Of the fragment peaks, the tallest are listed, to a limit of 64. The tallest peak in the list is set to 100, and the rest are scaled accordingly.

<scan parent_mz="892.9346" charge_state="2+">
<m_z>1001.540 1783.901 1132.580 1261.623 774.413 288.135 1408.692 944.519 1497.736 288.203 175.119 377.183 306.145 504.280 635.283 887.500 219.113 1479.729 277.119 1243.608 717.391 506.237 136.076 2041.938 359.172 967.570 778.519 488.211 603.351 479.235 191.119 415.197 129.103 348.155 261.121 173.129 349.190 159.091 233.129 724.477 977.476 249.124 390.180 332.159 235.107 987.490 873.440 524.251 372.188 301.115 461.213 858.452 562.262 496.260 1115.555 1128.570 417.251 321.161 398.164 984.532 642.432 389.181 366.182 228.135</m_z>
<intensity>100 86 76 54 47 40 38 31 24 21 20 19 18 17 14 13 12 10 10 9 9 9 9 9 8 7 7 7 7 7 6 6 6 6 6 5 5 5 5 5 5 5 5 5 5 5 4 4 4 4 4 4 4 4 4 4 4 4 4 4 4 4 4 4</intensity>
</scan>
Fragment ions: 175.12 y1 +R; 288.20 y2 +I; 417.25 y3 +E; 504.28 y4 +S; 603.35 y5 +V; 717.39 y6 +N; 774.41 y7 +G; 887.50 y8 +L; 944.52 y9 +G; 1001.54 y10 +G; 1132.58 y11 +M; 1261.62 y12 +E; 1408.69 y13 +F; 1479.73 y14 +A; 306.15 b3 +GTF; 377.18 b4 +A; 524.25 b5 +F; 1115.56 y11-17; 1243.61 y12-18; 288.14 b3-18; 359.17 b4-18; 506.24 b5-18; 635.28 b6-18; 349.19 a4; 496.26 a5; 191.12 internal FA-28; 219.11 internal FA; 228.14 internal GGL; 249.12 internal TF; 277.12 internal FE; 348.16 internal AFE; 366.18 internal FAF
Proposed sequence: GTFAFEMGGLGNVSEIR
Reliability: 99%
PTMs: none; Theoretical neutral mass: 1783.8563 Da; Precursor error: -0.9 ppm; Matched intensity: 70%; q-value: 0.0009; Protein: Methyltransferase domain-containing protein (SMACR_01627, A0A8S9A0M5); Protein positions: 148-164

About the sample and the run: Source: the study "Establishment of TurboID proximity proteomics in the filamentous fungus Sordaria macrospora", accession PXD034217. Sample organism: Sordaria macrospora. Recorded for this sample: material: mycelium; medium: Sordaria Westergaard's medium with 50 nM biotin and 40 mg/L arginine; time: 4 days growth; treatment: biotin boost 10 µM, 30 min; extract: biotin affinity purification (Strep-Tactin). Enzyme used for proteolysis: trypsin. Run on Q Exactive HF. The peak lists were processed by MaxQuant, which moves fragments of known charge to their 1+ m/z.